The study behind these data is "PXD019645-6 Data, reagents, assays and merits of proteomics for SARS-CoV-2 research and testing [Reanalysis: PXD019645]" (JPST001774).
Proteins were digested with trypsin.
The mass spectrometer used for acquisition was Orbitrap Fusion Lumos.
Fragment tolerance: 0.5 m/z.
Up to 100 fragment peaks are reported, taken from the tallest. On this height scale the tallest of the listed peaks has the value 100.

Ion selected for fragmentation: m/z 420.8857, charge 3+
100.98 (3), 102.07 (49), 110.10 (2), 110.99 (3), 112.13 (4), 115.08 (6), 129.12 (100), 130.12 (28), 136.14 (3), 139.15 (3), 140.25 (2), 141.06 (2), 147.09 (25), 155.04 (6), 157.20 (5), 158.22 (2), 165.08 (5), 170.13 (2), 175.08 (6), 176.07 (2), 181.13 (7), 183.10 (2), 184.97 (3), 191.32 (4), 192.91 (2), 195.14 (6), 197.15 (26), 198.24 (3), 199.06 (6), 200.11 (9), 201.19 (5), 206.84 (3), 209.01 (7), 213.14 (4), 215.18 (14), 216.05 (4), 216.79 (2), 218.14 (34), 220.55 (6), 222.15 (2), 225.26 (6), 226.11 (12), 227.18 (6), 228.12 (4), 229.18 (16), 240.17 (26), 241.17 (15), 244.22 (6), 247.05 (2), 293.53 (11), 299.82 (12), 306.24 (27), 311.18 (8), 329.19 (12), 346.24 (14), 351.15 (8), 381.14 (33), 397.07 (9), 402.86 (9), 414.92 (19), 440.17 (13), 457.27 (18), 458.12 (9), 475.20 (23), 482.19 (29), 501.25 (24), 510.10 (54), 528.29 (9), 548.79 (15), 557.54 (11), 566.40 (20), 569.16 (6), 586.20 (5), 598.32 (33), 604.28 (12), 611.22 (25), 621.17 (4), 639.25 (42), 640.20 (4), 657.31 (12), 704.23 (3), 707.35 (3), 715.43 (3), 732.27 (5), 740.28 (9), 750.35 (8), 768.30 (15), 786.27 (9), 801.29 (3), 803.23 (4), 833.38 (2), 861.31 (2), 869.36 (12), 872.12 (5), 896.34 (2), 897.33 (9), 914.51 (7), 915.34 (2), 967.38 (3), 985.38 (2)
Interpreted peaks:
129.12	y1-H2O
510.10	y8²⁺
102.07	a1
639.25	b5-H2O
218.14	y2
381.14	b3-H2O
147.09	y1
475.20	y4
566.40	y9²⁺
414.92	p-H2O³⁺
457.27	y4-H2O
768.30	b6-H2O
548.79	b9-H2O²⁺
346.24	y3
215.18	a2
657.31	b5
604.28	y5
329.19	b5²⁺ or y3-NH3
200.11	b3²⁺ or y2-H2O
528.29	b4
786.27	b6
640.20	b5-H2O isotope
Likeliest peptide: ELREEEEKAK, 99%
Chemical formula: C52H89N15O21
Theoretical neutral mass: 1259.6357 Da
Matched intensity: 48%
Backbone bonds with an ion: 8 of 9
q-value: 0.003
Measured neutral mass: 1259.635 Da